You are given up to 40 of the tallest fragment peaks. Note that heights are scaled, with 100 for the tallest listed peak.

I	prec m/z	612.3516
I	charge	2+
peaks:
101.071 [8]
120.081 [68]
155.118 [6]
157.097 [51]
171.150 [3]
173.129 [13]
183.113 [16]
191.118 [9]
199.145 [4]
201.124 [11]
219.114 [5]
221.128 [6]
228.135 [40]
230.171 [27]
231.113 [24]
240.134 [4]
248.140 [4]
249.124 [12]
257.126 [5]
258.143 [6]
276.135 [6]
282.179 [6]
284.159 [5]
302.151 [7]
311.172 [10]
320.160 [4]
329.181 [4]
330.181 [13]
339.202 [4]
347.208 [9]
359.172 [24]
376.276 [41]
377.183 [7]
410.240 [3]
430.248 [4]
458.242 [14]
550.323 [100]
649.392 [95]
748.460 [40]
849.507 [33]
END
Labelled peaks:
120.081,imm. F
157.097,b2
171.150,int. VV-CO
173.129,int. TV-CO
183.113,int. TV-H2O
191.118,int. AF-CO
199.145,int. VV
201.124,int. TV
219.114,int. AF
221.128,int. FT-CO
228.135,b3
230.171,whole tag
231.113,int. FT-H2O
249.124,int. FT
276.135,int. GAF
302.151,int. AFT-H2O
320.160,int. AFT
376.276,y1
377.183,int. GAFT
458.242,b5-H2O
550.323,y2
649.392,y3
748.460,y4
849.507,y5
Putative IDs:
- VGAFTVVC(pam)K(tmt)	99%
PTMs: propionamide on C8 and a TMT 6/10/11-plex tag on K9
Calculated monoisotopic mass: 1222.6947 Da
Error: -4.9 ppm
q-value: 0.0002
Neutral mass: 1222.689 Da
Residues the ladder does not order: V1-G2

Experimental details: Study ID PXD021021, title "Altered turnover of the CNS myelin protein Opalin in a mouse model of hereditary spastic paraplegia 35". The sample comes from Mus musculus. The sample: material: brain myelin; mixed conditions: wild type and FA2H knockout at 6, 13 and 17 months. Peptides were generated by digestion with trypsin. Run on LTQ Orbitrap Velos. These are deconvoluted peaks, so an ion of higher charge, the precursor included, can appear at its 1+ m/z.